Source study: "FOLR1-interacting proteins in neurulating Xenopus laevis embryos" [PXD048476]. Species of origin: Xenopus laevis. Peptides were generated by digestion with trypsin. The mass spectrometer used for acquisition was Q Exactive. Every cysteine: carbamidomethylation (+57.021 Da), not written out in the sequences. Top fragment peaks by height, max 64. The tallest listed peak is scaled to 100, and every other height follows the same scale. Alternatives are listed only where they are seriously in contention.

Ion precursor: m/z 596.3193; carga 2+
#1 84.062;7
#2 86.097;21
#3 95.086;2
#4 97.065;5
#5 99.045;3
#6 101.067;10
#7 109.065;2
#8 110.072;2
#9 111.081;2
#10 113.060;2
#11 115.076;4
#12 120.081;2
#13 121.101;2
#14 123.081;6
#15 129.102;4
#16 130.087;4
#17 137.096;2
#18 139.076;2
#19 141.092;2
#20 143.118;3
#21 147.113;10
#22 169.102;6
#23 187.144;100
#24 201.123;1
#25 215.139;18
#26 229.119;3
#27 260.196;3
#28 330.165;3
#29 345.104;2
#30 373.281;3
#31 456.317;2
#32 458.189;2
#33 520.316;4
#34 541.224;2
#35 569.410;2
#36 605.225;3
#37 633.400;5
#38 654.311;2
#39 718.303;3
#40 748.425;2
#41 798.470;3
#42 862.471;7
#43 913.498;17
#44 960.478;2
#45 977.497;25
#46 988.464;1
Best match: TLDNDIM(ox)LIK, 0.99
Modified residues: oxidation on M7 | Mass error: +2.0 ppm | Matched intensity: 78% | Order taken from the database: T1-L2
Annotation: 147.113 (y1), 260.196 (y2), 373.281 (y3), 520.316 (y4), 633.400 (y5), 748.425 (y6), 862.471 (y7), 977.497 (y8), 215.139 (b2), 330.165 (b3), 129.102 (y1-H2O), 130.087 (y1-NH3), 456.317 (y4-CH4SO), 798.470 (y7-CH4SO), 913.498 (y8-CH4SO), 960.478 (y8-NH3), 541.224 (b5-H2O), 654.311 (b6-H2O), 187.144 (a2), 201.123 (internal LD-CO), 229.119 (internal LD), 345.104 (internal DND), 458.189 (internal LDND), 86.097 (L/I immonium)